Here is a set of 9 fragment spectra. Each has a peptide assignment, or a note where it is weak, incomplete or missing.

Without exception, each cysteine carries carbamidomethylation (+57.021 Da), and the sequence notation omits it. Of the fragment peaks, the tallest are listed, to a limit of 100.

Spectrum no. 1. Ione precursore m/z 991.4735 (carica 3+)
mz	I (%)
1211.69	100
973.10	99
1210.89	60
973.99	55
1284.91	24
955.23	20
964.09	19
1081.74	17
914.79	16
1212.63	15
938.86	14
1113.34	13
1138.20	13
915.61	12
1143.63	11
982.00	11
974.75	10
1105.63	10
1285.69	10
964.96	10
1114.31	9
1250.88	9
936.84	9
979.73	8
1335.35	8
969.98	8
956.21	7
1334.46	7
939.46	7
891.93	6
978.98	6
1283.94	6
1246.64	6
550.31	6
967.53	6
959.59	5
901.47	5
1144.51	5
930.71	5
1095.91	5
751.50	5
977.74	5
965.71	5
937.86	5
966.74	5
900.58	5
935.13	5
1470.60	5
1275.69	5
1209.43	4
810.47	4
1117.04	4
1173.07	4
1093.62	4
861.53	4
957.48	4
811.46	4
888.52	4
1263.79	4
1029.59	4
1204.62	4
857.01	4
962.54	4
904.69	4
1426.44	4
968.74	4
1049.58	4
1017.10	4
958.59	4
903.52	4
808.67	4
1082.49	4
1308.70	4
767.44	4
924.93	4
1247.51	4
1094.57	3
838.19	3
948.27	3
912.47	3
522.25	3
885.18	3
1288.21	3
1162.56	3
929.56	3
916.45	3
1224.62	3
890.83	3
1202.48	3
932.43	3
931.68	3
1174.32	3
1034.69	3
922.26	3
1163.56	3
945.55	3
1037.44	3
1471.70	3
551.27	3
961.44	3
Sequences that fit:
* AAPTTLAALM(ox)ADPDDPLSGCSPEDLSLAR at M+1, 60%
Peaks accounted for:
b9	810.47
y8	900.58
y17++	914.79
b10	957.48
y20++	1081.74
y21++	1138.20
b12	1143.63
b12 M+1	1144.51
y11	1204.62
b15	1470.60
b15 M+1	1471.70

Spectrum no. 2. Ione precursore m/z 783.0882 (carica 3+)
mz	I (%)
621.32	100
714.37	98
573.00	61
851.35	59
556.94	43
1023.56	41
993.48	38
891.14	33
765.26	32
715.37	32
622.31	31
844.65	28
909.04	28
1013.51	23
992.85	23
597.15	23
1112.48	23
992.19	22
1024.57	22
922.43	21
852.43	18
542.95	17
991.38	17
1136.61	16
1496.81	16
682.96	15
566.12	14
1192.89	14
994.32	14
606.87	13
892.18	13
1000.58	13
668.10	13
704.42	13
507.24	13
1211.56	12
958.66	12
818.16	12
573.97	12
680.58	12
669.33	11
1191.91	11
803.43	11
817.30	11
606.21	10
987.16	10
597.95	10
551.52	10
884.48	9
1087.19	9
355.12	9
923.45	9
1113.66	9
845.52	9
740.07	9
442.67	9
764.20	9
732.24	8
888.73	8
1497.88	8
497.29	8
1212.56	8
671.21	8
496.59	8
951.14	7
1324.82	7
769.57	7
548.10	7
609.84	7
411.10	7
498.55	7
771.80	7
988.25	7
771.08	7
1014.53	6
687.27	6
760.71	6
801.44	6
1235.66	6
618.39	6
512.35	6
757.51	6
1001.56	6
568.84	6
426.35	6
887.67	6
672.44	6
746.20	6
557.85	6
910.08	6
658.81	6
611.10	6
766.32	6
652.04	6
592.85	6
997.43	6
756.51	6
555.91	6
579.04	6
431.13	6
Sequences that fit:
* RAVSEQNVEVVLTAHPTQVNR, 99%
Peaks accounted for:
y7++	426.35
b8++	442.67
b9++	507.24
y9++	512.35
b10++	556.94
y10++	568.84
b11++	606.21
y11++	618.39
y12++	668.10
b6	671.21
b13-H2O++	704.42
y6	714.37
y6 M+1	715.37
b14-H2O++	740.07
b15++	817.30
y7	851.35
y7 M+1	852.43
b8	884.48
y8	922.43
y8 M+1	923.45
y17-H2O++	958.66
b9	1013.51
b9 M+1	1014.53
y9	1023.56
y9 M+1	1024.57
b20++ or y20-H2O++	1087.19
b10	1112.48
b10 M+1	1113.66
y10	1136.61
b11	1211.56
b11 M+1	1212.56
y11	1235.66
b12	1324.82
b14	1496.81
b14 M+1	1497.88

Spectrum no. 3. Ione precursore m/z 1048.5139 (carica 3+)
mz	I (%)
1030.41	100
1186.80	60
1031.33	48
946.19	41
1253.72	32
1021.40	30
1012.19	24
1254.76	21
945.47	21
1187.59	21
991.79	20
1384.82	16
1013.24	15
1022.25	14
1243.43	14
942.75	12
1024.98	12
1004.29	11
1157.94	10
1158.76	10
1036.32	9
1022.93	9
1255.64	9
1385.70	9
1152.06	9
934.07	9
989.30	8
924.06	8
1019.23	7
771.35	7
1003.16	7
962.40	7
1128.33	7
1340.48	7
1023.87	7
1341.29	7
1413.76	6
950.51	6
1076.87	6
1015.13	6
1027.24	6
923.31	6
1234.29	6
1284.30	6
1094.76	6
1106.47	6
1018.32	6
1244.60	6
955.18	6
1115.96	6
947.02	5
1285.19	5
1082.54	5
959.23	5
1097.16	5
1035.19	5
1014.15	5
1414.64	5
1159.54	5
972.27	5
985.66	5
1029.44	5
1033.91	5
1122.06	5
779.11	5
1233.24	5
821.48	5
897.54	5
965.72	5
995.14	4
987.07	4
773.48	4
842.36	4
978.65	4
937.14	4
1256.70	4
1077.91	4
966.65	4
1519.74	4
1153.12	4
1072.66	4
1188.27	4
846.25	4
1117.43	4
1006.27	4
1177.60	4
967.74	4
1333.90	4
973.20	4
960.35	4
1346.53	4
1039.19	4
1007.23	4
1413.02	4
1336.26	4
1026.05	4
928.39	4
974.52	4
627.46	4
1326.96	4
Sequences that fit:
* VAFGPWLGPFETHPSQDVAGVESPIFSDR at M+1, 99%
Peaks accounted for:
b7	771.35
y7	821.48
b17++	934.07
y26+++	942.75
y8	950.51
y27+++	991.79
y19++	1036.32
b10	1072.66
y10	1106.47
y21++	1157.94
y22++	1186.80
y23++	1243.43
b24++	1253.72
y25++	1384.82
y14	1519.74

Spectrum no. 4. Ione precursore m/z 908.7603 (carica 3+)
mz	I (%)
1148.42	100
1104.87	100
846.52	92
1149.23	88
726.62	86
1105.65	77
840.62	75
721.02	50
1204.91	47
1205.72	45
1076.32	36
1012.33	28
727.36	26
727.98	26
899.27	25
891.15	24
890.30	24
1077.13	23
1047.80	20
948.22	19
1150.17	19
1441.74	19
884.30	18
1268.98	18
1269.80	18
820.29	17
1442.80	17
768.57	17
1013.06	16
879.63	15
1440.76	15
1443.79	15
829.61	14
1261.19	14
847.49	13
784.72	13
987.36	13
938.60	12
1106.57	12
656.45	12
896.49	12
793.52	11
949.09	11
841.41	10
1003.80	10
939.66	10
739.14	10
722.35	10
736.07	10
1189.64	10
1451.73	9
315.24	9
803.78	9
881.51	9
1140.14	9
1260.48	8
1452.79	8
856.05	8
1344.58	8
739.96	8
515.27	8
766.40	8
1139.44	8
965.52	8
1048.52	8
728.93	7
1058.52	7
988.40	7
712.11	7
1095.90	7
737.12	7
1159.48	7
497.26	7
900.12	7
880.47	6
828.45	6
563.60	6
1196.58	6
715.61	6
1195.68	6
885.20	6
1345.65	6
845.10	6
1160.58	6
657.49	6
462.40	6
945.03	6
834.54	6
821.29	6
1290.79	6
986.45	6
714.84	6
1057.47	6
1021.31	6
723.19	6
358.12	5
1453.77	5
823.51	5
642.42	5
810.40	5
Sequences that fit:
* SVQLSGGAQQQAQQGEAMTN(deam)DDFRR at M+1, 70%
* SVQLSGGAQQQAQQ(deam)GEAMTNDDFRR at M+1, 15%
Peaks accounted for (top candidate):
b3	315.24
b5-H2O	497.26
b5	515.27
b13++	642.42
y12++	721.02
y13++	784.72
b9-H2O	810.40
y14++	820.29
y6	823.51
b9	828.45
y23+++	846.52
y24+++	879.63
y15++	884.30
y16++	948.22
y17++	1012.33
y18++	1047.80
y19++	1076.32
y20++	1104.87
y21++	1148.42
y22++	1204.91
y23++	1268.98
y12	1440.76

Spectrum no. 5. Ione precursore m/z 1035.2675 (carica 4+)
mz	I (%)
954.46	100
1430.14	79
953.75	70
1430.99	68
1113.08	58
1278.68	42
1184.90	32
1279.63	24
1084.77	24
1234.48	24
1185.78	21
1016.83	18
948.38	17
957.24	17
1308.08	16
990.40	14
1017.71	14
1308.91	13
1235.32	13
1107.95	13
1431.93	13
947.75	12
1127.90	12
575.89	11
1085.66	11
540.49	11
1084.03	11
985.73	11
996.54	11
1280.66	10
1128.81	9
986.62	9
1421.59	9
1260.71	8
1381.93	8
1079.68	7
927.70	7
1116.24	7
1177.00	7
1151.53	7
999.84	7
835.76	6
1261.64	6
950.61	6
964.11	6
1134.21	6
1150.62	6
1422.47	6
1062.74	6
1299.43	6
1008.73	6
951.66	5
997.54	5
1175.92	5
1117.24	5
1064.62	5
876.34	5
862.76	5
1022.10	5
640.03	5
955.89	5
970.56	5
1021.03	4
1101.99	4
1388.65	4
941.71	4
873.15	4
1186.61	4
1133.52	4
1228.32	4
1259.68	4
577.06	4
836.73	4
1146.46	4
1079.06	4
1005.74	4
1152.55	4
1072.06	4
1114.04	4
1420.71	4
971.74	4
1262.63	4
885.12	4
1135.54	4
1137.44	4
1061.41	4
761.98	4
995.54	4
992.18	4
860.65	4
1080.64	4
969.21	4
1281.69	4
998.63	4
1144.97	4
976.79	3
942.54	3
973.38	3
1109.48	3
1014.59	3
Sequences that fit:
* YPTAGSSSAQEAQPFFVNSPLGIYLIHN(deam)GNLTNTEELR at M+1, 40%
* YPTAGSSSAQEAQPFFVNSPLGIYLIHNGNLTNTEELR at M+2, 30%
* YPTAGSSSAQEAQPFFVN(deam)SPLGIYLIHNGNLTNTEELR at M+1, 10%
* YPTAGSSSAQEAQPFFVNSPLGIYLIHNGN(deam)LTNTEELR at M+1, 5%
Either deamidation, or the instrument picked a heavier isotope.
Peaks accounted for (top candidate):
b12++	575.89
y25+++	953.75
b19++	985.73
y26+++	996.54
y19++	1084.77
y20++	1127.90
y10	1146.46
b12	1150.62
y21++	1184.90
y22++	1234.48
b13	1278.68
b13 M+1	1279.63
y23++	1308.08
y25++	1430.14

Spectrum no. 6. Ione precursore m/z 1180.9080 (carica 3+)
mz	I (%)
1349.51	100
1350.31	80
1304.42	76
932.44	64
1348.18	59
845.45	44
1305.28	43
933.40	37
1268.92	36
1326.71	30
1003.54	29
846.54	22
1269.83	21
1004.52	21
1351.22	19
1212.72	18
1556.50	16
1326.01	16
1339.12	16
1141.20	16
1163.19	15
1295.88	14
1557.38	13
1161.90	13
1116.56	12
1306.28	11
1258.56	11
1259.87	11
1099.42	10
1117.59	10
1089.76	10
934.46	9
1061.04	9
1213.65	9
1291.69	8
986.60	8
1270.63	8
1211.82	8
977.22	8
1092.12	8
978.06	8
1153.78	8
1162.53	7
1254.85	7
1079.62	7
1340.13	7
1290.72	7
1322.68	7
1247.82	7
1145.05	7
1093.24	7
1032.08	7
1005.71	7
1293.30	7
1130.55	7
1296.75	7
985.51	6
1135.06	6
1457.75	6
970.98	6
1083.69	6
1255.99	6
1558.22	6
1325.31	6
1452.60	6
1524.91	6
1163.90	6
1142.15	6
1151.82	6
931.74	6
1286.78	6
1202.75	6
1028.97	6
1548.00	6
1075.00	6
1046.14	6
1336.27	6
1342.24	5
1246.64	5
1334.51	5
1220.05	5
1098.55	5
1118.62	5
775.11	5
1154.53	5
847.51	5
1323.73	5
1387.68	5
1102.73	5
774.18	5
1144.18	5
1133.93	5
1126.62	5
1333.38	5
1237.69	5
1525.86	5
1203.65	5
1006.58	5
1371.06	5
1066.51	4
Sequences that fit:
* GVTGLPTACPSPAHAVAYCGALEAALASPDAASTGAR at M+2, 90%
Peaks accounted for:
y9	845.45
y9 M+1	846.54
y10	932.44
y10 M+1	933.40
y11	1003.54
y11 M+1	1004.52
y12	1116.56
y12 M+1	1117.59
b23++	1141.20
y14	1258.56
b26-H2O++	1259.87
b26++	1268.92
b27++	1304.42
y15	1387.68
y32++	1556.50

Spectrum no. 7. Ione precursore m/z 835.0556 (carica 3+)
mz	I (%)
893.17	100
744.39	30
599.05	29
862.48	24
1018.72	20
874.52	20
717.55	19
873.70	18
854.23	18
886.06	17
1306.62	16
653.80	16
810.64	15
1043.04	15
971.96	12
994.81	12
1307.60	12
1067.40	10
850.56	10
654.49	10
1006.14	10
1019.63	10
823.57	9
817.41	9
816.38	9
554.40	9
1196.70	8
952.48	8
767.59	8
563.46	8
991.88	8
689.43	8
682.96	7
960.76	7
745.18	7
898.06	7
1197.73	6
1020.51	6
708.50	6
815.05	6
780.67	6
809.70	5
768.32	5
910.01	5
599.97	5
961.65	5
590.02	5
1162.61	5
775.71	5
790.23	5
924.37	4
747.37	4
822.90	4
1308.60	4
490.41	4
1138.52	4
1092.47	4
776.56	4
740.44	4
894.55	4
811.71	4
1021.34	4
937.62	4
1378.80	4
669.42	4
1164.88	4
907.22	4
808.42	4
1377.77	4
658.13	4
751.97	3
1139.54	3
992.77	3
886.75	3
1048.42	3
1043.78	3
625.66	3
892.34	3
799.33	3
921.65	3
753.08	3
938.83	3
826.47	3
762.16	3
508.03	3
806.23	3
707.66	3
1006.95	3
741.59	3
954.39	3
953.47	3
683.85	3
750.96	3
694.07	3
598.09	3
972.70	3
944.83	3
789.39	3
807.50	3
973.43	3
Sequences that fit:
* RYPHLTGATQAPAWEDMDASER at M+1, 99%
Peaks accounted for:
b4	554.40
b11++	599.05
y11++	653.80
y13-H2O++	744.39
b6	768.32
y7	823.57
y8	952.48
y8 M+1	953.47
y9	1138.52
y9 M+1	1139.54
b11	1196.70
b11 M+1	1197.73
y11	1306.62
y11 M+1	1307.60

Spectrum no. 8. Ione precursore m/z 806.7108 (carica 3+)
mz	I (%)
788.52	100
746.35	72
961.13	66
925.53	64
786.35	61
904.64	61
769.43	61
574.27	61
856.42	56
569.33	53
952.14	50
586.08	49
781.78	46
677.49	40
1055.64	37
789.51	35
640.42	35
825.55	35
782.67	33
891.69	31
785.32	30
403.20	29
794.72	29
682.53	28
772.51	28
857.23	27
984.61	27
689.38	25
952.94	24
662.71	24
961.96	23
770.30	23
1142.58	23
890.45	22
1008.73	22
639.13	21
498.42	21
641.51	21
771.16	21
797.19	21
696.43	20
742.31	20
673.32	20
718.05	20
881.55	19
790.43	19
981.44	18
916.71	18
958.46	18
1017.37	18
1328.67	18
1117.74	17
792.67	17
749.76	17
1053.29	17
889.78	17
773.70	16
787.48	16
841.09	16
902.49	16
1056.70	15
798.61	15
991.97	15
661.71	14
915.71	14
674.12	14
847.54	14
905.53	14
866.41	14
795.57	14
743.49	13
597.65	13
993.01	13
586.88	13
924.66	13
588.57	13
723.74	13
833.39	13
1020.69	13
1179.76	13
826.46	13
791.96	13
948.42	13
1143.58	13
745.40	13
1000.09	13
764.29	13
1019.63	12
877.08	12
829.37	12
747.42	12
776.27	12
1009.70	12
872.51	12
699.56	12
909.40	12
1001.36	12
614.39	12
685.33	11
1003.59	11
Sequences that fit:
* ALEALAAESGAASGSETVGGN(deam)GNGGGGR, 95%
Peaks accounted for:
y5	403.20
b6	569.33
y7	574.27
b7	640.42
y16++	682.53
y8	689.38
y17++	718.05
y9	746.35
y9 M+1	747.42
b8	769.43
b8 M+1	770.30
y19++	781.78
y10-H2O	785.32
y10-NH3	786.35
y10-NH3 M+1	787.48
y20++	825.55
b9	856.42
b9 M+1	857.23
y11	902.49
y22++	925.53
y23++	961.13
b11	984.61
y12	1003.59
y24++	1017.37
y25++	1053.29
b12	1055.64
b12 M+1	1056.70
y26++	1117.74
b13	1142.58
b13 M+1	1143.58

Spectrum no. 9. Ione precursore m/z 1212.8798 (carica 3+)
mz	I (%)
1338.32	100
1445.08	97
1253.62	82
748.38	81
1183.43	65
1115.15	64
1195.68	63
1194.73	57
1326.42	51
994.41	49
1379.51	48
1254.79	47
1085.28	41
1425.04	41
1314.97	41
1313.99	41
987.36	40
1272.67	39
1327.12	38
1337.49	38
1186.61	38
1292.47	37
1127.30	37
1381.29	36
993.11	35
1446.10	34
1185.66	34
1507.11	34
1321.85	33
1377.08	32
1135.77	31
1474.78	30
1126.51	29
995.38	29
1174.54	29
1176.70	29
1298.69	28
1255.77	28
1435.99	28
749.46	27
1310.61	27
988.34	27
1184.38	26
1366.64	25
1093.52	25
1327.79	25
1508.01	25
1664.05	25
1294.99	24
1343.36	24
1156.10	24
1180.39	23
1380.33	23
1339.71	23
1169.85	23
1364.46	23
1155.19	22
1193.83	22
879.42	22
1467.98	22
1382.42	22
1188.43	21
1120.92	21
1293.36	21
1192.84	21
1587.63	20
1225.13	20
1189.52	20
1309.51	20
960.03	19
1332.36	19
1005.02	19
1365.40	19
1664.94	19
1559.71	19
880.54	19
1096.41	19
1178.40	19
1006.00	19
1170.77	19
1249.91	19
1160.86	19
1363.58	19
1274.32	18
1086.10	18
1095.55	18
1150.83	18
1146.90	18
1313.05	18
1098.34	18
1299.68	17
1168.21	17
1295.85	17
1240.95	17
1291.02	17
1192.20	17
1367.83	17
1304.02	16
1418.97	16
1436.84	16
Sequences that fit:
* DACTAGLVSGDYCRPFTLLATICVDMPGMAGCR at M+1, 90%
Peaks accounted for:
y7	748.38
y7 M+1	749.46
y8	879.42
b18++	993.11
y9	994.41
y9 M+1	995.38
b20++	1085.28
y10	1093.52
b21++	1135.77
b22++	1192.20
y11	1253.62
y11 M+1	1254.79
b24++	1321.85
y12	1366.64
y12 M+1	1367.83
b25++	1379.51
y24++	1381.29
y25++	1425.04
b26++	1445.08

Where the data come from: The sample under study is from Chlamydomonas reinhardtii. Enzyme used for proteolysis: trypsin. Expect fragment mass errors of up to 0.5 m/z.